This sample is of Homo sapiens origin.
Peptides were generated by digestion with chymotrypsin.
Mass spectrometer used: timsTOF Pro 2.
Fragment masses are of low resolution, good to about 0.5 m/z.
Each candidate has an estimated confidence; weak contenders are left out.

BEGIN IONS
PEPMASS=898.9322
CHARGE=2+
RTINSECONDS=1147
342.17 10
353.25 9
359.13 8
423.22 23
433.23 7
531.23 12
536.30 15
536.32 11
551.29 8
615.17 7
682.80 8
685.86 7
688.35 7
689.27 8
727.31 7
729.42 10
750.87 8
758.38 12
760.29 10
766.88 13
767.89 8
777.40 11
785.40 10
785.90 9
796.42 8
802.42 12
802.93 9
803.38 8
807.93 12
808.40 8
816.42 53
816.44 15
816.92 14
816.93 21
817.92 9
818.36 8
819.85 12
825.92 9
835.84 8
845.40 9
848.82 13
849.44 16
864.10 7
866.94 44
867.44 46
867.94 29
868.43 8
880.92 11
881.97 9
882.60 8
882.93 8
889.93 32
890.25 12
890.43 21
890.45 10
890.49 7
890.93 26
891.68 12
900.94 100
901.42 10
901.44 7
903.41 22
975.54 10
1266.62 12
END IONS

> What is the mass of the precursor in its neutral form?
In daltons, 1795.850, from (m/z − 1.00728) × 2.

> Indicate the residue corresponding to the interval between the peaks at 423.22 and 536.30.
It works out to 113.08, which fits leucine or isoleucine (L/I) (residue mass 113.08).

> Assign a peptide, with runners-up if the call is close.
DKDGDGTITTKELGTVM[+15.9949] (0.99)

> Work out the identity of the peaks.
342.17 -> b3-NH3, 359.13 -> b3, 423.22 -> y4, 531.23 -> b5, 536.30 -> y5, 689.27 -> b7, 777.40 -> y15++, 785.40 -> b8-NH3, 802.42 -> b8, 816.42 -> b16++, 889.93 -> precursor-H2O++, 903.41 -> b9, 1266.62 -> y12

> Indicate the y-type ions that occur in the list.
y4, y5, y12 and y15.

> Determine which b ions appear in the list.
b3, b5, b7, b8, b9 and b16.

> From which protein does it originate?
Calmodulin-1 (CALM1, P0DP23), residues 21 to 37.